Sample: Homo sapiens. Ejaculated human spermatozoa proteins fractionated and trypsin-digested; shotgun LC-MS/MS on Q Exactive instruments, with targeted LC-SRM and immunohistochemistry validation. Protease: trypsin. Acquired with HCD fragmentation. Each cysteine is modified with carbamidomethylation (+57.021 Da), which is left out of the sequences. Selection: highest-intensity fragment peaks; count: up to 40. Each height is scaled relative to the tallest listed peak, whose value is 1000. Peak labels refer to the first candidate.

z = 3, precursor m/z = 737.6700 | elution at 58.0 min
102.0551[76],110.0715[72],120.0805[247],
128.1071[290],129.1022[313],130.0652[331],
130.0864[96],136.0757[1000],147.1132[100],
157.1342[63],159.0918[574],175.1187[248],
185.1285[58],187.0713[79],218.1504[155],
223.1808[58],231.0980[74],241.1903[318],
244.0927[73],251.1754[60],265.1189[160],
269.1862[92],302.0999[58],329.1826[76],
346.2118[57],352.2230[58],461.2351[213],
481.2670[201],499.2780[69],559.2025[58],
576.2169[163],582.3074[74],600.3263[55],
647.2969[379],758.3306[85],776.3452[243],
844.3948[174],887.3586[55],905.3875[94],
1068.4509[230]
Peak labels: {"y_1": 147.11, "y_2": 218.15, "y_3": 346.21, "y_4": 461.24, "y_6": 647.30, "y_7": 776.35, "y_8": 905.39, "y_9": 1068.45, "b_2": 269.19, "b_4": 499.28, "b_5": 600.33, "b_7": 844.39, "y_1-H2O": 129.10, "y_1-NH3": 130.09, "y_3-NH3": 329.18, "y_7-H2O": 758.33, "b_2-H2O": 251.18, "b_3-H2O": 352.22, "b_4-H2O": 481.27, "a_1": 128.11, "a_2": 241.19, "internal EG": 187.07, "internal TE": 231.10, "internal DQ": 244.09, "internal GED": 302.10, "imm E": 102.06, "imm Y": 136.08, "imm W": 159.09}
Match: (ac)-LLTETEDWLYEEGEDQAK
Confidence: 99%
Formula: C97H143N21O38 | Precursor error: -1.0 ppm | Matched intensity: 77% | From protein: Heat shock protein 105 kDa (HSPH1, Q92598) | Order taken from the database: L1-L2, T3-E4, E6-D7, W8-L9, G13-E14